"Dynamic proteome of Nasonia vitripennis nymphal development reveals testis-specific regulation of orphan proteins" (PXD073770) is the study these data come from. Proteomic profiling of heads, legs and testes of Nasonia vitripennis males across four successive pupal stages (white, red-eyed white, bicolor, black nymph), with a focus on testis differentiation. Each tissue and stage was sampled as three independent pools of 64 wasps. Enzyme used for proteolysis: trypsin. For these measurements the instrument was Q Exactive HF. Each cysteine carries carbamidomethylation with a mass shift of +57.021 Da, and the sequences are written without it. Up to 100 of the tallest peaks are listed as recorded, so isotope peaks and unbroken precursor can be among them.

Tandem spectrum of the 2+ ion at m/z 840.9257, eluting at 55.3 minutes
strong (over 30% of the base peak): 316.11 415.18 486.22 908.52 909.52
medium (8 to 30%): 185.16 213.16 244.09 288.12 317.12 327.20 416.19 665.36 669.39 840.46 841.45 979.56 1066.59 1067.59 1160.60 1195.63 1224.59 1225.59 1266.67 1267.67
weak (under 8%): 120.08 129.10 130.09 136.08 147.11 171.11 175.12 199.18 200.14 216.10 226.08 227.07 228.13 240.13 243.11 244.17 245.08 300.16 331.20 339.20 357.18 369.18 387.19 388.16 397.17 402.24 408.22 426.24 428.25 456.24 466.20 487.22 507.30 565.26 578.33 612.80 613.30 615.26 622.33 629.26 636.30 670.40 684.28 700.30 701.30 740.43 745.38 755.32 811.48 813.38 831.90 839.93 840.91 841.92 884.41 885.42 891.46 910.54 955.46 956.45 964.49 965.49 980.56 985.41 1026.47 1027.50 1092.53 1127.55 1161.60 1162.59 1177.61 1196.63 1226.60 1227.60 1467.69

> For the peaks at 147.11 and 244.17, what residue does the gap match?
With a residue mass of 97.05, proline (P) matches the gap of 97.06.

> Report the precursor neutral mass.
The expression (m/z − 1.00728) × 2 evaluates to 1679.837 Da.

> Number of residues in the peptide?
Residue count: 18.

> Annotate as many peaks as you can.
[(147.11, "y_1"), (244.17, "y_2"), (331.20, "y_3"), (402.24, "y_4"), (669.39, "y_7"), (740.43, "y_8"), (908.52, "y_10"), (979.56, "y_11"), (1066.59, "y_12"), (1195.63, "y_13"), (1266.67, "y_14"), (245.08, "b_2"), (316.11, "b_3"), (415.18, "b_4"), (486.22, "b_5"), (615.26, "b_6"), (129.10, "y_1-H2O"), (130.09, "y_1-NH3"), (227.07, "b_2-H2O"), (397.17, "b_4-H2O"), (684.28, "b_7-H2O"), (755.32, "b_8-H2O"), (288.12, "a_3"), (387.19, "a_4"), (171.11, "internal AV"), (240.13, "internal APA"), (300.16, "internal VAE"), (339.20, "internal APAV"), (357.18, "internal DAVA"), (408.22, "internal PAAPA"), (426.24, "internal PAVAS"), (317.12, "b_3 isotope"), (416.19, "b_4 isotope"), (487.22, "b_5 isotope"), (670.40, "y_7 isotope"), (909.52, "y_10 isotope"), (980.56, "y_11 isotope"), (1067.59, "y_12 isotope"), (1196.63, "y_13 isotope"), (1267.67, "y_14 isotope")]

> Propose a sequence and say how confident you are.
[Acetyl]-SDAVAESAPAAPAVASPK - 99%

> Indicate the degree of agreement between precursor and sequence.
Theory gives m/z 840.9256; the error is then +0.1 ppm.

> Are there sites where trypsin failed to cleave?
Zero missed sites.

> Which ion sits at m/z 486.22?
m/z 486.22 is due to b_5, that is, the first 5 residues (SDAVA), charge 1+.

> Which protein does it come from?
H15 domain-containing protein (100124021, A0A7M7T6L3), residues 2 to 19.